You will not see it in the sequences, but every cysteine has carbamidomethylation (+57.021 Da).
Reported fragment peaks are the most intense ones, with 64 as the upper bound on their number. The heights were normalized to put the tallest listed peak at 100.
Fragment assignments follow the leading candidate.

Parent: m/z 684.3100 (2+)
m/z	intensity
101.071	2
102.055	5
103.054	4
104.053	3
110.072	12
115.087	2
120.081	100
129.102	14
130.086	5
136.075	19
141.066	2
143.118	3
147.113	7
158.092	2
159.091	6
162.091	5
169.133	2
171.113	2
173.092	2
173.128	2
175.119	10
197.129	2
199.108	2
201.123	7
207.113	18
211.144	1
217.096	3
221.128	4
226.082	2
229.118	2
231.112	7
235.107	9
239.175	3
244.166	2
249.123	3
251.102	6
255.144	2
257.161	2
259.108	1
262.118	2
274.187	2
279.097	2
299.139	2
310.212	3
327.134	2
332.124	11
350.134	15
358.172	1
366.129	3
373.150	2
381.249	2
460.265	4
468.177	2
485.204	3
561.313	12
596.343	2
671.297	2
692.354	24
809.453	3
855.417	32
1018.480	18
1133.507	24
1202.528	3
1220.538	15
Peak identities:
immonium M	104.053
immonium F	120.081
immonium Y	136.075
y1-NH3	158.092
immonium W	159.091
y1	175.119
a2	207.113
b2-H2O	217.096
b2	235.107
int. DY-CO	251.102
int. DY	279.097
int. YY-CO	299.139
int. YY	327.134
b3-H2O	332.124
b3	350.134
int. SDY	366.129
y4	561.313
y5	692.354
y6	855.417
y7	1018.480
y8	1133.507
y9-H2O	1202.528
y9	1220.538
Best candidate: FSDYYMSWIR, high
Theoretical neutral mass: 1366.6016 Da
Precursor mass error: +2.8 ppm
Matched intensity: 71%
Protein: Immunoglobulin heavy variable 3-11 (IGHV3-11, P01762)
Taxon: Homo sapiens

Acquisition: The sample analysed here came from Homo sapiens. Recorded for this sample: material: blood plasma; clinical group: obesity; extract: undepleted plasma digest. Fragment ions were generated by HCD.